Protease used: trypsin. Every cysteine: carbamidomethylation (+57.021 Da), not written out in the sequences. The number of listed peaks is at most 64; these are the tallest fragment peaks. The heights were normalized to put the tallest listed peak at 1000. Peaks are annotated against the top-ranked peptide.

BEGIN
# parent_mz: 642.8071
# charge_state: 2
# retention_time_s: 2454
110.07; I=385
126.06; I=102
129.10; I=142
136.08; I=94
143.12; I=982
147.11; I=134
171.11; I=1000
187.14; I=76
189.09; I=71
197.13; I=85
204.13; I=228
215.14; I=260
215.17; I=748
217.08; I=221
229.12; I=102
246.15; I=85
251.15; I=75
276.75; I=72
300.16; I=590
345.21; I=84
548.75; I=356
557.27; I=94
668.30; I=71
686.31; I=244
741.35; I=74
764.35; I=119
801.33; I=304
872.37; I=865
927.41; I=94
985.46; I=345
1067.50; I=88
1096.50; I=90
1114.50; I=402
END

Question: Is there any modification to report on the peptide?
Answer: No, none.

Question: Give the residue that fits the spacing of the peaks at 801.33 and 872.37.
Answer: The gap is 71.04, which matches alanine (A), residue mass 71.04.

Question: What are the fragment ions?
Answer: 147.11 -> y1 | 204.13 -> y2 | 557.27 -> y5 | 686.31 -> y6 | 801.33 -> y7 | 872.37 -> y8 | 985.46 -> y9 | 1114.50 -> y10 | 171.11 -> b2 | 300.16 -> b3 | 129.10 -> y1-H2O | 668.30 -> y6-H2O | 548.75 -> y10-H2O++ | 143.12 -> a2 | 189.09 -> internal TD-CO | 217.08 -> internal TD | 229.12 -> internal VE | 110.07 -> imm. H

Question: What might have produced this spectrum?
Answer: AVEIADEHTDGK, confident, 99%

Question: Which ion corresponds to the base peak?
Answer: The peak at m/z 171.11 is assigned to b2, which represents the first 2 residues (AV), charge 1+.

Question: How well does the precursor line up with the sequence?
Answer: +0.2 ppm, based on a calculated m/z of 642.8070.

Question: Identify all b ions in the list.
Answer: b2 and b3.

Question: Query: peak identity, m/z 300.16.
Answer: Identity of m/z 300.16: b3 - the first 3 residues (AVE), charge 1+.